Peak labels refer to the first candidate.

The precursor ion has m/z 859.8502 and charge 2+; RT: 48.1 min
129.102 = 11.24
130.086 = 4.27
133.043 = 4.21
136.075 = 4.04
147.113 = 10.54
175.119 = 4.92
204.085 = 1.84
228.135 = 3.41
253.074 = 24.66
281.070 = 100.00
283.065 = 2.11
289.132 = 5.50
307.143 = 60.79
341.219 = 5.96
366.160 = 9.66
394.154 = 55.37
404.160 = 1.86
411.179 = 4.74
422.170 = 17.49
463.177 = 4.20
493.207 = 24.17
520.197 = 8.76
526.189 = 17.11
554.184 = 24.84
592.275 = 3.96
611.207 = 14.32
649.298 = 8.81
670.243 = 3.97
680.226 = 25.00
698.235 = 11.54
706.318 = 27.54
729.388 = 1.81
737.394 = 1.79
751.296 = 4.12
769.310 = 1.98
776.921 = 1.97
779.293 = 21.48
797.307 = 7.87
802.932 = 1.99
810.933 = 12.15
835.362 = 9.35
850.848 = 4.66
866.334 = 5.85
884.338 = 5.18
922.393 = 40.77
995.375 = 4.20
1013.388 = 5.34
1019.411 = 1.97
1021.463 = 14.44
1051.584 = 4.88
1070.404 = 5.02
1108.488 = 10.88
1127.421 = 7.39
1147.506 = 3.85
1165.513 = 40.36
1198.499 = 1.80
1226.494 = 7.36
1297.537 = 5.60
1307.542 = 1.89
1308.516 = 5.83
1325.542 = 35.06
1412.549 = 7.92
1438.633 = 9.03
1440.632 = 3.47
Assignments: 129.10 y1-H2O, 130.09 y1-NH3, 133.04 imm. C(cam), 147.11 y1, 228.14 int(GVA), 253.07 a2, 281.07 b2, 289.13 y2-H2O, 307.14 y2, 366.16 a3, 394.15 b3, 404.16 y3-H2O, 411.18 int(HLC(+57.02)), 422.17 y3, 493.21 y4, 526.19 a4, 554.18 b4, 592.28 y5, 611.21 b5, 649.30 y6, 670.24 a6, 680.23 b6-H2O, 698.24 b6, 706.32 y7, 769.31 a7, 779.29 b7-H2O, 797.31 b7, 835.36 y8, 850.85 precursor-H2O++, 866.33 b8-H2O, 884.34 b8, 922.39 y9, 995.38 b9-H2O, 1013.39 b9, 1021.46 y10, 1070.40 b10, 1108.49 y11, 1127.42 b11, 1147.51 y12-H2O, 1165.51 y12, 1198.50 a12, 1226.49 b12, 1297.54 b13, 1307.54 y13-H2O, 1308.52 y13-NH3, 1325.54 y13, 1412.55 b14, 1438.63 y14
Suggested sequence: C(+39.99)HLC(+57.02)GSVSEGGVADC(+57.02)K
Confidence: 0.75
Alternative assignments: something unlisted 0.25
Observed mass: 1717.686 Da

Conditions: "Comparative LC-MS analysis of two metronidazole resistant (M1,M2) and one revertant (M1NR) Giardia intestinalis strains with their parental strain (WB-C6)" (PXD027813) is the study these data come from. This sample is of Giardia lamblia ATCC 50803 origin. Conditions of this sample: material: trophozoite cells; medium: TYI-S-33; strain: WB-C6; genotype: parental, metronidazole sensitive. The protein sample was treated with trypsin for digestion. Fragmentation by HCD; spectra measured on Q Exactive Plus.